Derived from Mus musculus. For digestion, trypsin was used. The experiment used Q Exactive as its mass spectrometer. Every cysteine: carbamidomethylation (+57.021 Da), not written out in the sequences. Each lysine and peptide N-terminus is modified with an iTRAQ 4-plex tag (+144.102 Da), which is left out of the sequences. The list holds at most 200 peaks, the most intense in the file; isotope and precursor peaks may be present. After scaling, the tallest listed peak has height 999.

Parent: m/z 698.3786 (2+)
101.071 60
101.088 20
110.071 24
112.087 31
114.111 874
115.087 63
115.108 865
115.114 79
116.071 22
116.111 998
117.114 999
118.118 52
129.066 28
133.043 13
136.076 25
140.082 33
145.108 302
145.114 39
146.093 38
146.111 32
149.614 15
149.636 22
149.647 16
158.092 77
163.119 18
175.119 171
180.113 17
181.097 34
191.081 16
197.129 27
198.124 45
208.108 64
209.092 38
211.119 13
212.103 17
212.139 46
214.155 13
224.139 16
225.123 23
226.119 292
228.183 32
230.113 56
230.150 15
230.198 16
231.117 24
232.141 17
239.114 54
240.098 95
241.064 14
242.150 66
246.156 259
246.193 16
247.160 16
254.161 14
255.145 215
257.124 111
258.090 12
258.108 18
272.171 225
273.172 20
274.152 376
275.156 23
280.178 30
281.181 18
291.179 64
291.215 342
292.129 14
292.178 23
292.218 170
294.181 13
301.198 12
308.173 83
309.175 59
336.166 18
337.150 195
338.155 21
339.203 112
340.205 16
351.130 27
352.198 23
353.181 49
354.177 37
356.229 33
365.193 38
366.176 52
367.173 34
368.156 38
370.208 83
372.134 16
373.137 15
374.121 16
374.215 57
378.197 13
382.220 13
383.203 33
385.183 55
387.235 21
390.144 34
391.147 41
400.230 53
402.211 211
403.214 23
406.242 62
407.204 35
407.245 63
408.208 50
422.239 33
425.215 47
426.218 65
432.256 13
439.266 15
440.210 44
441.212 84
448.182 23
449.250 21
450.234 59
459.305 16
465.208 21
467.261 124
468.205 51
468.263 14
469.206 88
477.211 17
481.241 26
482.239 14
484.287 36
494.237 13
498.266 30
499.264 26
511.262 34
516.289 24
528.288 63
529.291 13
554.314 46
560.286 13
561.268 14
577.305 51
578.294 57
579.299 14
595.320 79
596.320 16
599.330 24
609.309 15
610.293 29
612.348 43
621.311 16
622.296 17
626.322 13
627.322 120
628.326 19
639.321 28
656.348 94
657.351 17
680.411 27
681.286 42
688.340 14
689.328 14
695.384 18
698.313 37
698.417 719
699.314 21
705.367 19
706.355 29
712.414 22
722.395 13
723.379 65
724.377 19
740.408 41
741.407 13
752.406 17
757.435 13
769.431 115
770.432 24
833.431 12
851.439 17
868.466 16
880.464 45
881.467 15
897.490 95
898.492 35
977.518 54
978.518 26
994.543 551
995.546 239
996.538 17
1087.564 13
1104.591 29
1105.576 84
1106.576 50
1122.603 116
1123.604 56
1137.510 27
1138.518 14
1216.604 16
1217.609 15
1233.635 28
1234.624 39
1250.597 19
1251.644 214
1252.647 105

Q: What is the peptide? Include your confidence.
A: EQPQLQQQPR
Confidence in the match: high, 99%

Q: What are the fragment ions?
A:
101.071 Q immonium
112.087 R-NH3 immonium
114.111 reporter
115.108 reporter
115.114 reporter
116.111 reporter
117.114 reporter
118.118 reporter 13C
145.108 tag ion
146.111 tag ion 13C
158.092 y1-NH3
175.119 y1
198.124 internal QP-CO
214.155 internal QL-CO
226.119 internal QP
242.150 internal QL
246.156 a1
247.160 a1 13C
254.161 y2-H2O
255.145 y2-NH3
257.124 internal QQ
272.171 y2
273.172 y2 13C
274.152 b1
275.156 b1 13C
339.203 internal PQL
340.205 internal PQL 13C
354.177 internal QPQ
370.208 internal QLQ
374.215 a2
382.220 y3-H2O
383.203 y3-NH3
385.183 b2-NH3
400.230 y3
402.211 b2
403.214 b2 13C
449.250 y7 2+
467.261 internal QPQL
468.263 internal QPQL 13C
482.239 internal QQQP
498.266 internal QLQQ
511.262 y4-NH3
528.288 y4
529.291 y4 13C
595.320 internal PQLQQ
596.320 internal PQLQQ 13C
599.330 a4
609.309 b4-H2O
610.293 b4-NH3
627.322 b4
628.326 b4 13C
639.321 y5-NH3
656.348 y5
657.351 y5 13C
712.414 a5
722.395 b5-H2O
723.379 b5-NH3
724.377 b5-NH3 13C
740.408 b5
741.407 b5 13C
752.406 y6-NH3
769.431 y6
770.432 y6 13C
851.439 b6-NH3
868.466 b6
880.464 y7-NH3
881.467 y7-NH3 13C
897.490 y7
898.492 y7 13C
977.518 y8-NH3
978.518 y8-NH3 13C
994.543 y8
995.546 y8 13C
1105.576 y9-NH3
1106.576 y9-NH3 13C
1122.603 y9
1123.604 y9 13C

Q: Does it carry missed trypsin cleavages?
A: No.